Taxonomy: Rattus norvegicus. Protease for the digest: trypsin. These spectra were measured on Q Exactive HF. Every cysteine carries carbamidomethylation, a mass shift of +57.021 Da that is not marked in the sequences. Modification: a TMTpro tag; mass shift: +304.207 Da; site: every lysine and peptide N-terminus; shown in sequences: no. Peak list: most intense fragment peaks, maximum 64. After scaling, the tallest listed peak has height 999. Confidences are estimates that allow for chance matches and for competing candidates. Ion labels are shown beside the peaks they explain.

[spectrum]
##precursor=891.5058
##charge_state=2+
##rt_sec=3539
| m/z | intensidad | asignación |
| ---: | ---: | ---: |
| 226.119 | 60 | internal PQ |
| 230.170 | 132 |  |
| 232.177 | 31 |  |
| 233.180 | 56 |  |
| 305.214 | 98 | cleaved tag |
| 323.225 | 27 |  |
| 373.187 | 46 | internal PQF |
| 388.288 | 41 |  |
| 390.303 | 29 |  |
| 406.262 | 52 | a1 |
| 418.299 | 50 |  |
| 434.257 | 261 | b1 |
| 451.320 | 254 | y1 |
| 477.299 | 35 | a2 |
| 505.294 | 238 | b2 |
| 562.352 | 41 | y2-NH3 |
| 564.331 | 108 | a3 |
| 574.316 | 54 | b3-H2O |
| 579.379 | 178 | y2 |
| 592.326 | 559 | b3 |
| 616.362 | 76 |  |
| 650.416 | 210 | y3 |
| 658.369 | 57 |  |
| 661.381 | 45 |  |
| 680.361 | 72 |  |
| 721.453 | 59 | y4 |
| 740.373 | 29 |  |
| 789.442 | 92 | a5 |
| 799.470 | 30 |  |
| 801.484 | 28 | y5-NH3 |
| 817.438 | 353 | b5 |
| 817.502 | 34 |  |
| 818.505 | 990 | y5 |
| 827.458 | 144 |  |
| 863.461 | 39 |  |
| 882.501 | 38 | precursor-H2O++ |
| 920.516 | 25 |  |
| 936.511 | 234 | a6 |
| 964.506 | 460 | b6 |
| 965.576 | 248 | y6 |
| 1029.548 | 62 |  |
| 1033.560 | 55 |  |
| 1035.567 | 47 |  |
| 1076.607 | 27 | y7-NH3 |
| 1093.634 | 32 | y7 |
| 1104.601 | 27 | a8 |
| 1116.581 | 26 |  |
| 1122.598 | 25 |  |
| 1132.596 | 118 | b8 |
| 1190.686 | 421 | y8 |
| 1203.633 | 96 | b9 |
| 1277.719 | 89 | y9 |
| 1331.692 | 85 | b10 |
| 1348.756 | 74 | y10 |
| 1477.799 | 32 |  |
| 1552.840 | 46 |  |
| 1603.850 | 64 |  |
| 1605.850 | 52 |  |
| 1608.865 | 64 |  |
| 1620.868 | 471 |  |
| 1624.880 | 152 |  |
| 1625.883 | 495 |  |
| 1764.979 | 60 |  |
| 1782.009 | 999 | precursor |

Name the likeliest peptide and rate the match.
EASPQFPAAQK, almost certain

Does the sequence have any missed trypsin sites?
Count: 0.

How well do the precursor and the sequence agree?
From the calculated m/z, 891.5057, an error of +0.1 ppm follows.

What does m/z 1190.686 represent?
At m/z 1190.686: y8, corresponding to the last 8 residues (PQFPAAQK), charge 1+.

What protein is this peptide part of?
Protein tweety homolog 1 (Ttyh1, P0C5X8), residues 335 to 345; it is shared, with other genes numbering 1.